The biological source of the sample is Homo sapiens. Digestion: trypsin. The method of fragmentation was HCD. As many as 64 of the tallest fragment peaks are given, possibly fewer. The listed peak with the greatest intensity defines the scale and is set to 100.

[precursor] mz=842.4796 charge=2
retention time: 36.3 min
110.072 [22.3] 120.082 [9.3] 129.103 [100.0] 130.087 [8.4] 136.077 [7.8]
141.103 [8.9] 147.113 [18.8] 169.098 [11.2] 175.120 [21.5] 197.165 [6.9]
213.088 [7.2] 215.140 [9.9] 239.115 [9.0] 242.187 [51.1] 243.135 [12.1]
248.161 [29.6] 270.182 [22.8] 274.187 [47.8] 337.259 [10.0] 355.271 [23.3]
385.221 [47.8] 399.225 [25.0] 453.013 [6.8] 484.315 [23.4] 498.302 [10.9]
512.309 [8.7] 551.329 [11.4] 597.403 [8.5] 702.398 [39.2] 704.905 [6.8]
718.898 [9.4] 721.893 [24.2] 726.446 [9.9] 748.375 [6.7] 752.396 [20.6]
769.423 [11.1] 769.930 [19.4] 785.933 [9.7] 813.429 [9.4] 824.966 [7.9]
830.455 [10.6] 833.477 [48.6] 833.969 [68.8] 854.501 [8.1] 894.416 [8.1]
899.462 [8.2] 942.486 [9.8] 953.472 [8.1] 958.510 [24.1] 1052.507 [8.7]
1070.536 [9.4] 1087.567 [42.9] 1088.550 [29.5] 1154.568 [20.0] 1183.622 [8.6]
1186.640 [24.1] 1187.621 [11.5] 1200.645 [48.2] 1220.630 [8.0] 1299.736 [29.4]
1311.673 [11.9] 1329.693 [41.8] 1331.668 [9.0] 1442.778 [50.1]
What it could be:
  LKLELEQQGFIHTK (99%)
Mods: none | Elemental formula: C77H126N20O22 | Theoretical neutral mass: 1682.9356 Da | Precursor error: +5.4 ppm | Backbone bonds with an ion: 12 of 13
Annotation: 110.072 (immonium H); 120.082 (immonium F); 129.103 (y1-H2O); 130.087 (y1-NH3); 147.113 (y1); 215.140 (LE-CO internal); 239.115 (HT internal); 242.187 (b2); 243.135 (LE internal); 248.161 (y2); 337.259 (b3-H2O); 355.271 (b3); 385.221 (y3); 484.315 (b4); 498.302 (y4); 597.403 (b5); 702.398 (y6); 718.898 (b12++); 721.893 (y12++); 726.446 (b6); 769.423 (b13++); 769.930 (b13++ iso1); 785.933 (y13++); 813.429 (y7-NH3); 830.455 (y7); 833.477 (prec-H2O++); 833.969 (prec-NH3++); 854.501 (b7); 958.510 (y8); 1070.536 (y9-NH3); 1087.567 (y9); 1183.622 (y10-NH3); 1186.640 (b10); 1200.645 (y10); 1299.736 (b11); 1311.673 (y11-H2O); 1329.693 (y11); 1442.778 (y12)